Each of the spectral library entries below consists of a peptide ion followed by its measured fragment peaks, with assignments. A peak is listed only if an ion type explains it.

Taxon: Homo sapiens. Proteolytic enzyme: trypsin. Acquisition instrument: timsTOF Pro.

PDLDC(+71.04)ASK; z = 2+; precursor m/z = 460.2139
441.1926 / 0.09 "b(4)"; 451.2116 / 0.18 "p-H2O(2+)"; 462.1984 / 0.09 "y(4)-NH3"; 479.2303 / 0.30 "y(4)"; 518.1937 / 0.18 "DLDC(+71.04) internal"
577.2357 / 0.08 "y(5)-NH3"; 594.2557 / 0.39 "y(5)"; 615.2414 / 0.14 "b(5)"; 689.3340 / 0.12 "y(6)-H2O"; 707.3386 / 0.35 "y(6)"
804.3546 / 0.23 "y(7)-H2O"; 822.3642 / 1.00 "y(7)"
Estimated confidence: secure

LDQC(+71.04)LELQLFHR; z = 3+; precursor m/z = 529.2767
295.1509 / 0.08 "y(2)-NH3"; 303.1114 / 0.12 "QC(+71.04) internal"; 312.1768 / 0.29 "y(2)"; 357.1758 / 0.14 "b(3)"; 399.1665 / 0.07 "C(+71.04)LE-H2O internal"
407.2444 / 0.07 "y(6)(2+)"; 417.1823 / 0.17 "C(+71.04)LE internal"; 418.1385 / 0.16 "DQC(+71.04) internal"; 459.2465 / 0.49 "y(3)"; 484.2795 / 0.07 "LELQ internal"
514.1898 / 0.10 "b(4)-NH3"; 531.2230 / 0.15 "b(4)"; 572.3306 / 0.78 "y(4)"; 606.3242 / 0.09 "y(9)-H2O(2+)"; 606.8196 / 0.12 "y(9)-NH3(2+)"
615.3285 / 0.18 "y(9)(2+)"; 670.3507 / 0.18 "y(10)-H2O(2+)"; 683.3668 / 0.23 "y(5)-NH3"; 700.3883 / 1.00 "y(5)"; 773.3629 / 0.16 "b(6)"
796.4435 / 0.07 "y(6)-NH3"; 813.4694 / 0.67 "y(6)"; 925.4872 / 0.12 "y(7)-NH3"; 942.5182 / 0.56 "y(7)"; 1055.6001 / 0.21 "y(8)"
Estimated confidence: secure

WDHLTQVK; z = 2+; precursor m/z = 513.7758
230.1145 / 0.09 "TQ internal"; 246.1802 / 0.12 "y(2)"; 251.1521 / 0.15 "HL internal"; 253.0931 / 0.21 "DH internal"; 343.1968 / 0.15 "LTQ internal"
357.2115 / 0.14 "y(3)-NH3"; 363.2202 / 0.25 "y(6)(2+)"; 366.1795 / 0.20 "DHL internal"; 374.2416 / 0.13 "y(3)"; 421.1646 / 0.17 "b(3)-H2O"
439.1783 / 0.64 "b(3)"; 475.2863 / 0.91 "y(4)"; 505.2598 / 0.52 "p-NH3(2+)"; 552.2571 / 0.24 "b(4)"; 588.3719 / 1.00 "y(5)"
635.2900 / 0.28 "b(5)-H2O"; 653.3022 / 0.23 "b(5)"; 725.4288 / 0.84 "y(6)"; 763.3464 / 0.26 "b(6)-H2O"; 764.3394 / 0.47 "b(6)-NH3"
781.3626 / 0.43 "b(6)"; 840.4595 / 0.43 "y(7)"; 841.4614 / 0.45 "y(7) iso1"; 863.4131 / 0.08 "b(7)-NH3"
Estimated confidence: secure